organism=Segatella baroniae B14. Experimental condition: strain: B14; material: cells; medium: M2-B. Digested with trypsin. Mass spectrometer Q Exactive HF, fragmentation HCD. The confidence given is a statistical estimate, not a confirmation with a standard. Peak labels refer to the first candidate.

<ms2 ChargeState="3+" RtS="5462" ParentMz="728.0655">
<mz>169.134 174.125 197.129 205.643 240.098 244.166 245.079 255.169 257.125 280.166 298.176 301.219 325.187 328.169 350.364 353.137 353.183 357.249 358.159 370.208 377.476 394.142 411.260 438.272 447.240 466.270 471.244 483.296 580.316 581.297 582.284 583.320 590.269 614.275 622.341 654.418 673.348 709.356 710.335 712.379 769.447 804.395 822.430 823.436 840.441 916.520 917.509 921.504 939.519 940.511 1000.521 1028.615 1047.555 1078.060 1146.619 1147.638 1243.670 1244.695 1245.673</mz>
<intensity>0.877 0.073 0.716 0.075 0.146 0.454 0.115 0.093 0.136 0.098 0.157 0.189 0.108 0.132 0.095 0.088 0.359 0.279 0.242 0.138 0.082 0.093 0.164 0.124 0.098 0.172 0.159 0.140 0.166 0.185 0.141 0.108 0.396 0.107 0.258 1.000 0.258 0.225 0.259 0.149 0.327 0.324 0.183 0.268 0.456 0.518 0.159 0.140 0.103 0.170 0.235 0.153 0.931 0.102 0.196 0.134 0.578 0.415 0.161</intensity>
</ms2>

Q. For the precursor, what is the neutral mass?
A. 2181.175 Da, where the mass equals 3 times (m/z − 1.00728).

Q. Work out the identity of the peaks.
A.
- internal VP-CO, 169.13
- internal VP, 197.13
- b2-NH3, 240.10
- y2, 244.17
- internal DE, 245.08
- b2, 257.13
- internal PTV-H2O, 280.17
- internal PTV, 298.18
- internal PVM, 328.17
- b3-NH3, 353.18
- y3, 357.25
- internal IDE, 358.16
- b3, 370.21
- internal MFD, 394.14
- internal PTVL, 411.26
- b4-NH3, 466.27
- internal LIDE, 471.24
- b4, 483.30
- b5-NH3, 581.30
- internal PVMFD, 590.27
- y11++, 622.34
- y6, 654.42
- b6-H2O, 709.36
- b6-NH3, 710.34
- y7, 769.45
- b7-H2O, 822.43
- b7, 840.44
- y8, 916.52
- b8-H2O, 921.50
- b8, 939.52
- y9, 1047.56
- y10, 1146.62
- y11, 1243.67

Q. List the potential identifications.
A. QQLIDELVPVMFDPTVLPK [99%]

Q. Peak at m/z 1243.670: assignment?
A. m/z 1243.670 is labelled y11, which refers to the last 11 residues (PVMFDPTVLPK), charge 1+.